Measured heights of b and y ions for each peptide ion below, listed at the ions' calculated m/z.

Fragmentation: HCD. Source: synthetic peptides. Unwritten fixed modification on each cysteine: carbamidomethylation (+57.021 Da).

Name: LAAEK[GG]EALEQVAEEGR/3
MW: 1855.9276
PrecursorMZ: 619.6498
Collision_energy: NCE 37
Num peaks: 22
175.119 10 y1
185.128 34 b2
232.140 27 y2
256.166 6 b3
314.177 3 b5^2+
361.183 26 y3
385.208 3 b4
490.226 27 y4
535.280 1 b9^2+
561.263 100 y5
627.346 4 b5
660.331 47 y6
756.389 8 b6
788.390 27 y7
813.404 2 b14^2+
827.426 9 b7
917.432 21 y8
940.510 4 b8
1030.516 10 y9
1069.552 2 b9
1101.553 13 y10
1230.596 9 y11

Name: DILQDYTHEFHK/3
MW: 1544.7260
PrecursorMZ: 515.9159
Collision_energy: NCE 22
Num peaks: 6
229.118 31 b2
342.202 4 b3
481.230 2 y7^2+
538.743 8 y8^2+
602.773 23 y9^2+
659.315 100 y10^2+

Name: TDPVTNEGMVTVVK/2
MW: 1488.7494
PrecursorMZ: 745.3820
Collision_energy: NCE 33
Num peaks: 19
147.113 22 y1
217.082 18 b2
246.181 25 y2
314.135 26 b3
345.250 9 y3
413.203 10 b4
446.297 26 y4
514.251 4 b5
539.284 2 y10^2+
545.366 11 y5
637.345 65 y12^2+
676.406 6 y6
733.428 35 y7
757.336 3 b7
862.470 20 y8
976.513 31 y9
1077.561 100 y10
1176.629 15 y11
1273.682 10 y12

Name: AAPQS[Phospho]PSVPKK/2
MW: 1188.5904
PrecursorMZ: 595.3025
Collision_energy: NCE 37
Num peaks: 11
143.081 12 b2
147.113 26 y1
275.208 13 y2
372.261 100 y3
471.329 7 y4
524.265 62 y9^2+
558.361 3 y5
559.784 2 y10^2+
655.414 44 y6
822.412 7 y7
1047.523 8 y9

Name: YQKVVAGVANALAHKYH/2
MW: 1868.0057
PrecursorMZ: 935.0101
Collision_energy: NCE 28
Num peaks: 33
156.077 43 y1
292.129 84 b2
319.140 32 y2
420.224 20 b3
447.235 21 y3
519.293 100 b4
584.294 23 y4
618.361 44 b5
655.331 22 y5
675.867 5 y13^2+
689.398 30 b6
746.420 10 b7
768.415 8 y6
775.944 12 b15^2+
789.449 58 y15^2+
839.452 5 y7
845.488 20 b8
853.478 9 y16^2+
857.475 39 b16^2+
916.525 10 b9
953.495 15 y8
1024.532 40 y9
1030.568 5 b10
1123.601 14 y10
1180.622 75 y11
1214.689 7 b12
1251.659 85 y12
1285.726 6 b13
1350.728 75 y13
1422.785 11 b14
1449.796 30 y14
1550.880 14 b15
1577.891 11 y15

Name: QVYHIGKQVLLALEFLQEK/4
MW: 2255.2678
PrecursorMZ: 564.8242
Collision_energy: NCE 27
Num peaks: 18
147.113 3 y1
259.153 7 y4^2+
276.155 9 y2
332.687 17 y5^2+
404.214 17 y3
450.935 5 b12^3+
453.750 10 y7^2+
517.298 33 y4
527.296 11 b9^2+
583.838 17 b10^2+
640.380 11 b11^2+
664.366 100 y5
675.898 49 b12^2+
732.440 17 b13^2+
793.409 79 y6
796.962 12 b14^2+
906.493 34 y7
977.530 21 y8

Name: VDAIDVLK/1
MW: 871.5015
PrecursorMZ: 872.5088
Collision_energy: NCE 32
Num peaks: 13
147.113 13 y1
215.103 26 b2
260.197 25 y2
286.140 56 b3
359.265 27 y3
399.224 28 b4
474.292 36 y4
514.251 100 b5
587.376 8 y5
613.319 33 b6
658.413 27 y6
726.403 4 b7
773.440 5 y7